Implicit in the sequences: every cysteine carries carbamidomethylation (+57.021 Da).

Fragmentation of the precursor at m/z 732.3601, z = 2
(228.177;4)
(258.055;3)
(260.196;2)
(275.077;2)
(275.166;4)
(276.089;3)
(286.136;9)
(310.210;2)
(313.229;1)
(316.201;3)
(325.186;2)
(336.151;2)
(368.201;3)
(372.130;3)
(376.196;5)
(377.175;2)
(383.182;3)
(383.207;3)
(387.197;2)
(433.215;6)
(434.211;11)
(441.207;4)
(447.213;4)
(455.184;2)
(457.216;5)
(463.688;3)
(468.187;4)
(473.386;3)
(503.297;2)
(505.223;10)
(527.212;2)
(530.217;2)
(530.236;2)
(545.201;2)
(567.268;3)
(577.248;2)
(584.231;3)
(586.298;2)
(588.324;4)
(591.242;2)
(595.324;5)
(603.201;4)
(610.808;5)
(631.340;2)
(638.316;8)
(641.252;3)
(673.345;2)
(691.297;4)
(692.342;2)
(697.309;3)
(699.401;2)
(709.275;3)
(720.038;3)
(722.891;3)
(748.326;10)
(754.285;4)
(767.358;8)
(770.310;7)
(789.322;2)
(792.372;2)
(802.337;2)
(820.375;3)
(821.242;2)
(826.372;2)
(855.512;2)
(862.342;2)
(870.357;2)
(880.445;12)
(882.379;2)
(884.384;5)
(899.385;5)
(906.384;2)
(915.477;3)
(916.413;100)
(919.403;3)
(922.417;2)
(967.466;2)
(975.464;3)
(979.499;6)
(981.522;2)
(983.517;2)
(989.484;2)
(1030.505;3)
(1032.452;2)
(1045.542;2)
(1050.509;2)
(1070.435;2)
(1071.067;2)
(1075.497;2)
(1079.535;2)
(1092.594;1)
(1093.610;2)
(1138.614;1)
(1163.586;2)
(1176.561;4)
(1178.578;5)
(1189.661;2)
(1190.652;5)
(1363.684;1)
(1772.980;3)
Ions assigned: 275.166: y3 +AGK, 638.316: y6 +FTD, 767.358: y7 +E, 880.445: y8 +L, 979.499: y9 +V, 1092.594: y10 +L, 1189.661: y11 +P, 595.324: y11++, 275.077: b2 +CN, 372.130: b3 +P, 258.055: b2-NH3, 468.187: b4-NH3, 567.268: b5-NH3
Best candidate: CNPLVLEFTDAGK
Confidence: 90%
Mods: only the fixed ones
Elemental formula: C64H102N16O21S
Explained intensity: 14%
Bonds covered: 7 of 12
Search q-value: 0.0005
Stretches of unproven order: C1-N2, F8-D10, A11-K13

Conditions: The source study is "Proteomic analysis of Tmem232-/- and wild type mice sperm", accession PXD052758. Organism: Mus musculus. Conditions of this sample: material: sperm from caudal epididymis; time: 8 weeks old; multiplexed genotypes: Tmem232 knockout and wild type. The proteins had been digested by trypsin. Data acquired on timsTOF Pro. Fragments with a clear isotope pattern were recalculated as singly charged ions.